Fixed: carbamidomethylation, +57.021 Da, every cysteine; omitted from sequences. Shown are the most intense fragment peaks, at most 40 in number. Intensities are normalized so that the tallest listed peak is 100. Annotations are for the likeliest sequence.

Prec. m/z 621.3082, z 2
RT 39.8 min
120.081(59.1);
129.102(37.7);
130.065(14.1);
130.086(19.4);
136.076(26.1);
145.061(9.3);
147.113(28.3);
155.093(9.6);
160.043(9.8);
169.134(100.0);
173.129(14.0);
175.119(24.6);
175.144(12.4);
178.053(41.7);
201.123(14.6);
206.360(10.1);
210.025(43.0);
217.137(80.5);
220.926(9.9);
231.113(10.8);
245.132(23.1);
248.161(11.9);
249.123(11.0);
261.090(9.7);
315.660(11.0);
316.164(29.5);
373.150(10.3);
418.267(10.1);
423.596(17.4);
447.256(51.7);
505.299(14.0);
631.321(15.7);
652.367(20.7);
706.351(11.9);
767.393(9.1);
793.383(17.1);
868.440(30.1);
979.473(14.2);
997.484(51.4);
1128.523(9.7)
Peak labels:
Imm-F	120.08
y1-H2O	129.10
y1-NH3	130.09
y1	147.11
a2	217.14
b2	245.13
y2	248.16
y4	418.27
y5	505.30
y6	652.37
y7	767.39
y8	868.44
y9-H2O	979.47
y9	997.48
y10	1128.52
Peptide candidates:
* LMETDFSGLTK (confidence 0.99)
PTMs: none; Elemental formula: C54H88N12O19S; Matched intensity: 44%; Cleavages seen: 9 of 10; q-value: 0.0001; Protein: Immunoglobulin superfamily member 10 (IGSF10, Q6WRI0); Residues: 72-82; Organism: Homo sapiens; Order taken from the database: G8-L9

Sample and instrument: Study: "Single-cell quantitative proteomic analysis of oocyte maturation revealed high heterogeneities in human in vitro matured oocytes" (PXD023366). This one is from Homo sapiens. Single-cell label-free proteomics compared human oocytes at the germinal vesicle (immature) stage with metaphase II oocytes matured in vitro or in vivo, to describe protein changes during maturation and heterogeneity of in vitro matured oocytes. Several oocytes were often taken from the same donor. The digesting enzyme was trypsin. Recorded with HCD fragmentation (instrument: Q Exactive HF).